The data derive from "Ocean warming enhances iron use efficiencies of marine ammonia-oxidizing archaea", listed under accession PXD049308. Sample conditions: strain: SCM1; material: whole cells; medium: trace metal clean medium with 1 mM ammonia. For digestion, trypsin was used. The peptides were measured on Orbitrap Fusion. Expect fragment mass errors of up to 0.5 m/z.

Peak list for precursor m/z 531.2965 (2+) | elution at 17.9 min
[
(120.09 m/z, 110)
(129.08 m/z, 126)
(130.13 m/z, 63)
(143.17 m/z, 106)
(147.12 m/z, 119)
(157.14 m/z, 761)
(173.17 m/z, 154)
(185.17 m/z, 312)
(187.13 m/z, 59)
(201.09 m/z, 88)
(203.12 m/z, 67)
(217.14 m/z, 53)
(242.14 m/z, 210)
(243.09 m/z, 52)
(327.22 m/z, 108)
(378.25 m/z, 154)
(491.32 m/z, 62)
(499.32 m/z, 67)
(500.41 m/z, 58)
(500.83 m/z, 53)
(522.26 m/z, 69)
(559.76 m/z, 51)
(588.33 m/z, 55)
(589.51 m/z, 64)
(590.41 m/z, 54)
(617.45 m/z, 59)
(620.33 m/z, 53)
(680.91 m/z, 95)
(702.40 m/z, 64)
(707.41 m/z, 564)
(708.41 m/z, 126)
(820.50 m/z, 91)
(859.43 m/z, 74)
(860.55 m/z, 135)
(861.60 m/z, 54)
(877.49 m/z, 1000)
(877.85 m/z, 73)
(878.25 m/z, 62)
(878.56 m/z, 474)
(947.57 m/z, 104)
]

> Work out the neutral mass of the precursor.
1060.578 Da; that is (m/z − 1.00728) times 2.

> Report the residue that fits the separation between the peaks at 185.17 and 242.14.
A residue mass of 57.02, that of glycine (G), matches the observed gap of 56.97.

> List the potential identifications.
* AIGISEISGSK 99%

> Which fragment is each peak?
m/z 129.08: y1-H2O
m/z 147.12: y1
m/z 157.14: a2
m/z 185.17: b2
m/z 217.14: y2-NH3
m/z 242.14: b3
m/z 327.22: a4
m/z 378.25: y4
m/z 491.32: y5
m/z 522.26: parent-H2O^2+
m/z 620.33: y6
m/z 707.41: y7
m/z 708.41: y7 13C
m/z 820.50: y8
m/z 859.43: y9-H2O
m/z 860.55: y9-NH3
m/z 861.60: y9-NH3 13C
m/z 877.49: y9

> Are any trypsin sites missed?
No site was missed.

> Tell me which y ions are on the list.
y1, y4, y5, y6, y7, y8 and y9.

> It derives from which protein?
type I site-specific deoxyribonuclease (Nmar_0608, A9A375), residues 817 to 827.